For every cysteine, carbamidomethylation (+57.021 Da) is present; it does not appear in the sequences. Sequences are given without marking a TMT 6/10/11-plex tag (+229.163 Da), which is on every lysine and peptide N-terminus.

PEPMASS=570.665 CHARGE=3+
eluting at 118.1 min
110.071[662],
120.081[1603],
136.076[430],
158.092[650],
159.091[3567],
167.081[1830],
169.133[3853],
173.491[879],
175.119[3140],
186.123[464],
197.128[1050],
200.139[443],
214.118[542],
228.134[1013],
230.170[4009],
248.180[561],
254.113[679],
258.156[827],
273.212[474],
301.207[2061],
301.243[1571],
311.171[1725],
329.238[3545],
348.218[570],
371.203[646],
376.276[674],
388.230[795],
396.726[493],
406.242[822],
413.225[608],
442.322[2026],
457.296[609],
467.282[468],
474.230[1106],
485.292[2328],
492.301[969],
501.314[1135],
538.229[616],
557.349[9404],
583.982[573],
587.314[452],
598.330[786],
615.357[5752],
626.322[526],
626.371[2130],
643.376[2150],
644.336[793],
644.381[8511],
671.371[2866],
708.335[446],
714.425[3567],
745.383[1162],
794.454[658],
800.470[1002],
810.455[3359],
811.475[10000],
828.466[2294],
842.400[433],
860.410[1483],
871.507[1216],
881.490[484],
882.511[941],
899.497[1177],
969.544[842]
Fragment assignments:
158.092 → y1-NH3
169.133 → internal PV-CO
175.119 → y1
186.123 → internal VN-CO
197.128 → internal PV
200.139 → internal NL-CO
214.118 → internal VN
228.134 → internal NL
230.170 → whole tag
301.243 → a1
311.171 → internal PVN
329.238 → b1
371.203 → y3-NH3
388.230 → y3
406.242 → y7++
442.322 → b2
501.314 → y4
557.349 → b3
598.330 → y5-NH3
615.357 → y5
626.322 → y12-NH3++
626.371 → b4-H2O
644.381 → b4
714.425 → y6
794.454 → y7-NH3
800.470 → a6
810.455 → b6-H2O
811.475 → y7
828.466 → b6
871.507 → a7
881.490 → b7-H2O
882.511 → y8
899.497 → b7
969.544 → y9
First choice: VLDSPSAPVNLNVR
Confidence in the match: 99%
Matched intensity: 71%; Cleavages seen: 12 of 13; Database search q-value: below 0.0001; Neutral mass: 1708.973 Da
Likely interfering peptide: APSWIDTGLSEM(ox)R, charge 3, m/z 569.96; its peaks: b3 485.292, y4 538.229, b4 671.371, y6 708.335

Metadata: Organism(s): Sus scrofa domesticus. The sample: strain: Large White; material: myocardial tissue. Enzyme: trypsin. Acquisition details: instrument Orbitrap Fusion, fragmentation HCD.